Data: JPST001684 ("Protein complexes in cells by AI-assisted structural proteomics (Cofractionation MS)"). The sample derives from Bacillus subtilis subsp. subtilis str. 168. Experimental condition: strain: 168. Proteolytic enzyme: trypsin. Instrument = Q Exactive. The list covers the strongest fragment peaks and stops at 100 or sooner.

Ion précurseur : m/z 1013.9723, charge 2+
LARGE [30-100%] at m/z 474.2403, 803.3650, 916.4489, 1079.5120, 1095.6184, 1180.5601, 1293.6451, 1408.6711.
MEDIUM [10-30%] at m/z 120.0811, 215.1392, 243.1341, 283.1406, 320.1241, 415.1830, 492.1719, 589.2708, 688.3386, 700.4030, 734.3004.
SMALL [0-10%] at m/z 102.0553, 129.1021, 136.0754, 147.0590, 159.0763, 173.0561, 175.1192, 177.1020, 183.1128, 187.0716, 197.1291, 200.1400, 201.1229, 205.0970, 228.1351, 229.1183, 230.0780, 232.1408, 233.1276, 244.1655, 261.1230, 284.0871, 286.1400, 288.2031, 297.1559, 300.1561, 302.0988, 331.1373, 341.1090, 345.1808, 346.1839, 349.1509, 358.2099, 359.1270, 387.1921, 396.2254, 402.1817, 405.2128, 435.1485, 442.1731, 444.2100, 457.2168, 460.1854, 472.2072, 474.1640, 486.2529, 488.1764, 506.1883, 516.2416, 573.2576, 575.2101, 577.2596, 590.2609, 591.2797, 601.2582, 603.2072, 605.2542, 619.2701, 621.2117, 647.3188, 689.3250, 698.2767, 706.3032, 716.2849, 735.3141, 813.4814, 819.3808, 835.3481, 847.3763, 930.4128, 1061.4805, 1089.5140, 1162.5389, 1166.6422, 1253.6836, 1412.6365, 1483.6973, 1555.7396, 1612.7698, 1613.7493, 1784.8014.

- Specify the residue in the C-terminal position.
  Arginine (R)

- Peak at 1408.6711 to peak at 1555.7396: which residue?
  The gap is 147.0685, which matches phenylalanine (F), residue mass 147.0684.

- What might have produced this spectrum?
  LEGDGFDITYLDVDQNGR, probability 99%

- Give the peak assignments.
  * 175.1192 = y1
* 232.1408 = y2
* 346.1839 = y3
* 474.2403 = y4
* 589.2708 = y5
* 688.3386 = y6
* 803.3650 = y7
* 916.4489 = y8
* 1079.5120 = y9
* 1180.5601 = y10
* 1293.6451 = y11
* 1408.6711 = y12
* 1555.7396 = y13
* 1612.7698 = y14
* 1784.8014 = y16
* 243.1341 = b2
* 300.1561 = b3
* 415.1830 = b4
* 472.2072 = b5
* 619.2701 = b6
* 734.3004 = b7
* 847.3763 = b8
* 457.2168 = y4-NH3
* 601.2582 = b6-H2O
* 716.2849 = b7-H2O
* 930.4128 = b9-H2O
* 215.1392 = a2
* 444.2100 = a5
* 591.2797 = a6
* 706.3032 = a7
* 159.0763 = internal EG-CO
* 173.0561 = internal GD
* 177.1020 = internal GF-CO
* 187.0716 = internal EG
* 201.1229 = internal DI-CO
* 205.0970 = internal GF
* 229.1183 = internal DI
* 230.0780 = internal GDG
* 284.0871 = internal EGD-H2O
* 302.0988 = internal EGD
* 320.1241 = internal DGF
* 435.1485 = internal DGFD
* 102.0553 = immonium E
* 120.0811 = immonium F
* 136.0754 = immonium Y